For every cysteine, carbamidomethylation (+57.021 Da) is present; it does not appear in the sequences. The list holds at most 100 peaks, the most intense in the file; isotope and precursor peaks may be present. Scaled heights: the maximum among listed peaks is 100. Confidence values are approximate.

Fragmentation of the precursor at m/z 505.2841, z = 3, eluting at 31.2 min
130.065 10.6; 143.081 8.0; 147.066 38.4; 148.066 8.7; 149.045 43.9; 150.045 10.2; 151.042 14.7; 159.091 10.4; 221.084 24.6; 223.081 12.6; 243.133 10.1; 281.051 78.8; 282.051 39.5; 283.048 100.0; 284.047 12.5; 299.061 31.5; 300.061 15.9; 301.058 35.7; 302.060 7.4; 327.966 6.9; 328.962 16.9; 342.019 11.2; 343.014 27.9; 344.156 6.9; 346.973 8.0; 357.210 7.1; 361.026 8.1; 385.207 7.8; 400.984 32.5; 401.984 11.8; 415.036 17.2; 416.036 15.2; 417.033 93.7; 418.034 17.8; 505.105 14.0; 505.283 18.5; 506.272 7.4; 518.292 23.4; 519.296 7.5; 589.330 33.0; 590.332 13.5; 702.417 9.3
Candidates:
* AALEIAGWLASGQVK | 90%
Modified residues: none
Formula: C69H112N18O20
Error: +0.3 ppm
Bond coverage: 5 of 14
Neutral mass: 1512.830 Da
Order taken from the database: L3-E4, I5-W8, S11-K15
Fragment matches: 143.081 (b2+), 159.091 (imm. W), 357.210 (y3-NH3+), 385.207 (b4+), 505.283 (prec+++), 518.292 (y5+), 519.296 (y5+ M+1), 589.330 (y6+), 590.332 (y6+ M+1), 702.417 (y7+)

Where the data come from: Experimental condition: material: biological traces on historical clothing; extract: SDS-PAGE single band, trypsin digest. Enzymatic digestion was performed using trypsin. Instrument = Orbitrap Astral.